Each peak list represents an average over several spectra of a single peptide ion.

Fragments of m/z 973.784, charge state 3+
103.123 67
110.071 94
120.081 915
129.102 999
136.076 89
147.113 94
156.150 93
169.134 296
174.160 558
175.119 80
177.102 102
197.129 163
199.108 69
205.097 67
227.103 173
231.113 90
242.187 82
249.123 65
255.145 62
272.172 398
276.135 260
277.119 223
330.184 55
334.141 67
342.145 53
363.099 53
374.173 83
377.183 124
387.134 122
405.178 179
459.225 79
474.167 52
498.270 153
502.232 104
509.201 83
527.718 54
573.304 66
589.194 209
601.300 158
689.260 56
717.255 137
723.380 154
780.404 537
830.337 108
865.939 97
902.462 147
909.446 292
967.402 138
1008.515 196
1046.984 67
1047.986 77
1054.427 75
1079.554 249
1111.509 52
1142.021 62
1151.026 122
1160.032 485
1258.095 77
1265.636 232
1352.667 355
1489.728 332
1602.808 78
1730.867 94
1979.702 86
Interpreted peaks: 175.119 -> y1 +R; 272.172 -> y2 +P; 498.270 -> y4 +PE; 723.380 -> y6 +PQ; 780.404 -> y7 +G; 909.446 -> y8 +E; 1008.515 -> y9 +V; 1079.554 -> y10 +A; 1265.636 -> y11 +W; 1352.667 -> y12 +S; 1489.728 -> y13 +H; 1602.808 -> y14 +I; 1730.867 -> y16 +GA; 865.939 -> y16^2; 1046.984 -> y19^2 +C[Carbamidomethyl]SD; 1111.509 -> y20^2 +E; 1160.032 -> y21^2 +P; 1258.095 -> y23^2 +PV; 276.135 -> b3 +AGF; 405.178 -> b4 +E; 502.232 -> b5 +P; 601.300 -> b6 +V; 255.145 -> y2-NH3; 1151.026 -> y21-H2O^2; 377.183 -> a4; 573.304 -> a6; 169.134 -> internal-PV-CO; 177.102 -> internal-GF-CO; 197.129 -> internal-PV; 199.108 -> internal-EP-CO; 205.097 -> internal-GF; 227.103 -> internal-EP; 249.123 -> internal-FE-CO; 277.119 -> internal-FE; 334.141 -> internal-GFE; 363.099 -> internal-C[Carbamidomethyl]SD; 374.173 -> internal-FEP; 387.134 -> internal-PEC[Carbamidomethyl]; 474.167 -> internal-PEC[Carbamidomethyl]S; 589.194 -> internal-PEC[Carbamidomethyl]SD; 110.071 -> Imm-H; 120.081 -> Imm-F
Likeliest peptide: AGFEPVPEC[Carbamidomethyl]SDGAIHSWAVEGPQPEPR
Probability: 0.99
PTMs: carbamidomethylation on C9 | Molecular formula: C128H187N35O42S | Cleavages seen: 19 of 26 | From protein: Desmoglein-1 (DSG1, Q02413)

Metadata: Organism of origin: Homo sapiens. The fragmentation method was HCD.